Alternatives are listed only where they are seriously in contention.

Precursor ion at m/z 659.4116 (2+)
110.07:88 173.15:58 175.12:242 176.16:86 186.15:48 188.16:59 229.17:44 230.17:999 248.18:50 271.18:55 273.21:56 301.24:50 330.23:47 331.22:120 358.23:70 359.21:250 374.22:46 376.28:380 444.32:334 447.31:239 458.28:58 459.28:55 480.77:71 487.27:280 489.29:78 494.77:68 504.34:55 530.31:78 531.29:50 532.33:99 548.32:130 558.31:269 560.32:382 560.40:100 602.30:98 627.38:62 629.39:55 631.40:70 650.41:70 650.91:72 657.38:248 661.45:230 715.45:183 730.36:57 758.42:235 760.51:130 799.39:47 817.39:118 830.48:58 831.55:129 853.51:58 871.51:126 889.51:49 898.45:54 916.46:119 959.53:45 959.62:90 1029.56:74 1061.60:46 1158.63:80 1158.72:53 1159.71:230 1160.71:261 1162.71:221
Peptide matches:
* [+229.1629]-EQAVTLAK[+229.1629] - 0.99
Modifications: a TMT 6/10/11-plex tag on the N-terminus and a TMT 6/10/11-plex tag on K8 | Molecular formula: C53[13C]8H106N12[15N]2O17 | Calculated mass: 1316.8069 Da | Mass error: +1.3 ppm | Intensity explained: 48% | Bond coverage: 7 of 7
What each peak is: cleaved tag (230.17), y1 (376.28), b2 (487.27), b3 (558.31), b1 (359.21), b4 (657.38), y2 (447.31), b5 (758.42), y4 (661.45), y5 (760.51), y6 (831.55), b6 (871.51), a1 (331.22), y3 (560.40), a3 (530.31), parent-18(2+) iso1 (650.91), parent-18(2+) (650.41), a2 (459.28), a4 (629.39)

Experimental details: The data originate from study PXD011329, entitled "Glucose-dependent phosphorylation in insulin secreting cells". The sample was obtained from Rattus norvegicus. RIPA lysis, TCEP reduction, iodoacetamide alkylation, methanol/chloroform precipitation, trypsin/LysC digestion, TMT10plex labelling and pooling, TiO2 phosphopeptide enrichment; nano RP-LC MS/MS on an LTQ Orbitrap Elite with C18 PepMap columns. Experimental condition: strain: INS-1E; material: cell lysate; medium: Krebs-Ringer bicarbonate HEPES buffer; multiplexed conditions: high glucose 16.7 mM and low glucose 2.5 mM at 5, 30 and 60 min. For digestion, trypsin was used. Instrument of acquisition: LTQ Orbitrap Elite.